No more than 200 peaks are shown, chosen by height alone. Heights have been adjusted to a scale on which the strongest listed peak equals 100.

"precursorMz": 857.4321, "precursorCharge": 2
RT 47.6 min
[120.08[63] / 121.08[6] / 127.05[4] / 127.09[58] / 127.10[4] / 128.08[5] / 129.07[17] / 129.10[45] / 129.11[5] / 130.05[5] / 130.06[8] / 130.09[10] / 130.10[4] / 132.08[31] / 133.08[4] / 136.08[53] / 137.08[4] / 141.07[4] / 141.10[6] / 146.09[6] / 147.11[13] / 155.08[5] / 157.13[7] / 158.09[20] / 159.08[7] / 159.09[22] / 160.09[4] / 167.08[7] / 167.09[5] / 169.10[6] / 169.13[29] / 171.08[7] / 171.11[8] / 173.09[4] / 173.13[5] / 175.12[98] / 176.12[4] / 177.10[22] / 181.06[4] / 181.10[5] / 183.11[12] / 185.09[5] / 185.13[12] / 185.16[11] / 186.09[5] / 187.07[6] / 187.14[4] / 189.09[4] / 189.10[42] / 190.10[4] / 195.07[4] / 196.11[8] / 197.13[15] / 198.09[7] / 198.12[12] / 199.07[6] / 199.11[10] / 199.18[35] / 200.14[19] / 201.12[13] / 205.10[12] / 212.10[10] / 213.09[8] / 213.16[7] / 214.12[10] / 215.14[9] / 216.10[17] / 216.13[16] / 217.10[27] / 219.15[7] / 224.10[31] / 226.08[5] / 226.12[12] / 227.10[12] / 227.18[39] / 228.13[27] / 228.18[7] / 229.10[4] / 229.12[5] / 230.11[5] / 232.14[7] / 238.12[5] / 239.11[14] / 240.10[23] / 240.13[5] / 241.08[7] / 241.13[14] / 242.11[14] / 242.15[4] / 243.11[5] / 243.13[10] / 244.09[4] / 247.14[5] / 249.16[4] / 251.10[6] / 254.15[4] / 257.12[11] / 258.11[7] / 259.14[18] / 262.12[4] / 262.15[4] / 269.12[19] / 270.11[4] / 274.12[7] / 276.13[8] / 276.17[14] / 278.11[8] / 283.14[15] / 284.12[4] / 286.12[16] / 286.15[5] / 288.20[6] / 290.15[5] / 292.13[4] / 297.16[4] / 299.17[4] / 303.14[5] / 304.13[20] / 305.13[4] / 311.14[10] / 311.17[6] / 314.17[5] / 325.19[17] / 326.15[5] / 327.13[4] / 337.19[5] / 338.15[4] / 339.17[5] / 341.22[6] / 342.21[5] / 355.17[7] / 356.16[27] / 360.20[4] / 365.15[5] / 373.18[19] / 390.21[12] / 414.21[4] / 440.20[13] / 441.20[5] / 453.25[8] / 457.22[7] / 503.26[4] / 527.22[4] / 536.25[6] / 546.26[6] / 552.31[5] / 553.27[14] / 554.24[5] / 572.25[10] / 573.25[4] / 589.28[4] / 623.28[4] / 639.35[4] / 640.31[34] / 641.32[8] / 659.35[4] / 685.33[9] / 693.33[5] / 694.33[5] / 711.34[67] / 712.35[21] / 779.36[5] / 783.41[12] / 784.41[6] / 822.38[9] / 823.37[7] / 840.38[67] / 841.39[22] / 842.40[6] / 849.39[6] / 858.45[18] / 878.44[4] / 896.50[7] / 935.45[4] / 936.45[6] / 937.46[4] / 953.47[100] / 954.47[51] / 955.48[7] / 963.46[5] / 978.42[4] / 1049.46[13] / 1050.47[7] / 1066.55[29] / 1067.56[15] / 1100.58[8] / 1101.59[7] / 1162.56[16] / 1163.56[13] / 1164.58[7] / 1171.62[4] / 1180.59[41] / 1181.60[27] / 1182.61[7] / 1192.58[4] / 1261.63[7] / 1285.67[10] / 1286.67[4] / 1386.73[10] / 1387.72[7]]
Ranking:
- PVQQVIAEMTNGGVDR (moderate)
Fragment assignments: 129.11 (R immonium), 158.09 (y1-NH3), 169.13 (a2), 175.12 (y1), 176.12 (y1 isotope), 197.13 (b2), 290.15 (y2), 325.19 (b3), 453.25 (b4), 503.26 (y5), 552.31 (b5), 849.39 (y8), 978.42 (y9), 1049.46 (y10), 1050.47 (y10 isotope), 1162.56 (y11), 1163.56 (y11 isotope), 1261.63 (y12)

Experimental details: The proteins had been digested by trypsin. The data were collected using HCD fragmentation.